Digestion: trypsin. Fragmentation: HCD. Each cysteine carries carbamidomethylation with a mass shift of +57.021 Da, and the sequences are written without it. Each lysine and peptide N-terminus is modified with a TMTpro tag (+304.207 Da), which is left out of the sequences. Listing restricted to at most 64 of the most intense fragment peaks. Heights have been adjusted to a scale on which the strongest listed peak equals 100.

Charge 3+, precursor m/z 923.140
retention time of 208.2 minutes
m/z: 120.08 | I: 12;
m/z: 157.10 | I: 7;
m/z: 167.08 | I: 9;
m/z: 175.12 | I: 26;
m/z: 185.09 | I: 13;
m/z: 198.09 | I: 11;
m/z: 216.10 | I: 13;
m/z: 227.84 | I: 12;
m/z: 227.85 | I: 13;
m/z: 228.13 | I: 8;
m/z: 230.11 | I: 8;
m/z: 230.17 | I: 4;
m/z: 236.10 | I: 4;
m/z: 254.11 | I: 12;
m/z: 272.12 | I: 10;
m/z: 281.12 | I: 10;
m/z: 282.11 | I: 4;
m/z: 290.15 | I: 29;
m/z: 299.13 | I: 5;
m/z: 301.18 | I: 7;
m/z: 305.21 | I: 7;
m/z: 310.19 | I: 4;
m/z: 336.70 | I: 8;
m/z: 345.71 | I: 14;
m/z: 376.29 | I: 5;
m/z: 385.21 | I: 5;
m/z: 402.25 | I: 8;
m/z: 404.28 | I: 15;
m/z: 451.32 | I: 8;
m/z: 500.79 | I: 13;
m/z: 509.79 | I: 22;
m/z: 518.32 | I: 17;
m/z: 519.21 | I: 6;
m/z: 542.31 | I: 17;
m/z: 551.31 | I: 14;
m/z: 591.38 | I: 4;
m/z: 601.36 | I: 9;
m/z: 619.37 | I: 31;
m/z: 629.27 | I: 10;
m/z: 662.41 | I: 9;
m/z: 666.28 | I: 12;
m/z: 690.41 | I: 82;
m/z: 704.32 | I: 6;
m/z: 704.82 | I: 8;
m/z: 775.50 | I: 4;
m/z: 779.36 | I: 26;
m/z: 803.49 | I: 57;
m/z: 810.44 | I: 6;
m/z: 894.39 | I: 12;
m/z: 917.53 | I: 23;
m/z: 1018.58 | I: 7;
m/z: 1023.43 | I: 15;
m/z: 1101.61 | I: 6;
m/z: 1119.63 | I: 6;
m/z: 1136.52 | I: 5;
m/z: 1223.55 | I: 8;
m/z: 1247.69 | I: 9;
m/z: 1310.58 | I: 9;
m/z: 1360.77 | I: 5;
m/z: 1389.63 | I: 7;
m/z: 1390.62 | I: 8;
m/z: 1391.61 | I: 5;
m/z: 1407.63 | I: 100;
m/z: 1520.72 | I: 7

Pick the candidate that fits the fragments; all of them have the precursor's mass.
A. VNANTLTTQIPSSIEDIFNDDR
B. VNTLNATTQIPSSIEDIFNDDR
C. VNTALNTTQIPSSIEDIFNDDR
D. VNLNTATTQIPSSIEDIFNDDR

Option C. Count of matched b and y ions: 20 for A, 21 for B, 23 for C and 20 for D.

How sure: 99%
Peaks accounted for:
y1	175.12
y2	290.15
y4	519.21
y5	666.28
y6	779.36
y7	894.39
y8	1023.43
y9	1136.52
y10	1223.55
y11	1310.58
y12	1407.63
y12 2+	704.32
y13	1520.72
b1	404.28
b2	518.32
b3	619.37
b4	690.41
b5	803.49
b6	917.53
b7	1018.58
b8	1119.63
b9	1247.69
b10	1360.77
y12-H2O	1389.63
b3-H2O	601.36
b8-H2O	1101.61
a1	376.29
a3	591.38
a4	662.41
a5	775.50
internal PS-CO	157.10
internal PS-H2O	167.08
internal PS	185.09
internal NT-H2O	198.09
internal NT	216.10
internal LN	228.13
internal TQ	230.11
internal PSS-H2O	254.11
internal PSS	272.12
internal IPSS	385.21
internal PSSIED	629.27
imm F	120.08
tag ion	305.21
y12 2+ isotope	704.82
y12-H2O isotope	1390.62